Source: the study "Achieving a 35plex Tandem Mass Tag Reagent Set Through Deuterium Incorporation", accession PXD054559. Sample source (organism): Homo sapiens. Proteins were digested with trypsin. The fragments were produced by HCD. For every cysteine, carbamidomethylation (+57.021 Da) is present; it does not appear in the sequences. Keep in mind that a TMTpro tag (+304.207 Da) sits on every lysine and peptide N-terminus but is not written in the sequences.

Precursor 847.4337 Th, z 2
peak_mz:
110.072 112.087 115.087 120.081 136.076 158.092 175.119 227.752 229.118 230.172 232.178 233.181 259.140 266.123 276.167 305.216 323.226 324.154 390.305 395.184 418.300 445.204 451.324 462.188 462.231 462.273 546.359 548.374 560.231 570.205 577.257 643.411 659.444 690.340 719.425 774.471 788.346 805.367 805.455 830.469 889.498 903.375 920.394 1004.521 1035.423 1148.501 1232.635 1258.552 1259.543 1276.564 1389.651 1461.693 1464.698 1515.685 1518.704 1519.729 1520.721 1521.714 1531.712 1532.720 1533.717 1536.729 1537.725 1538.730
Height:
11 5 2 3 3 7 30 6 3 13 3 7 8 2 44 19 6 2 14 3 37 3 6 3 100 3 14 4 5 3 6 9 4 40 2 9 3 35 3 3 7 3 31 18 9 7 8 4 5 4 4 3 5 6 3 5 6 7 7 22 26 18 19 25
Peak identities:
m/z 175.119: y1
m/z 276.167: y2
m/z 462.231: y4
m/z 577.257: y5
m/z 690.340: y6
m/z 805.367: y7
m/z 920.394: y8
m/z 1035.423: y9
m/z 1148.501: y10
m/z 1276.564: y11
m/z 418.300: b1
m/z 546.359: b2
m/z 659.444: b3
m/z 774.471: b4
m/z 889.498: b5
m/z 1004.521: b6
m/z 1232.635: b8
m/z 1519.729: b11
m/z 158.092: y1-NH3
m/z 259.140: y2-NH3
m/z 445.204: y4-NH3
m/z 560.231: y5-NH3
m/z 788.346: y7-NH3
m/z 903.375: y8-NH3
m/z 1258.552: y11-H2O
m/z 1259.543: y11-NH3
m/z 390.305: a1
m/z 229.118: LD internal
m/z 112.087: immonium R-NH3
m/z 305.216: tag ion
m/z 1520.721: b11+i
m/z 1521.714: b11+2i
First choice: LQLDDDIDGETR, probability 99%
Mods: only the fixed ones | Chemical formula: C64[13C]7H117N17[15N]2O28 | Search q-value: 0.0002 | Protein match: Sorting nexin-30 (SNX30, Q5VWJ9) | Protein positions: 78-89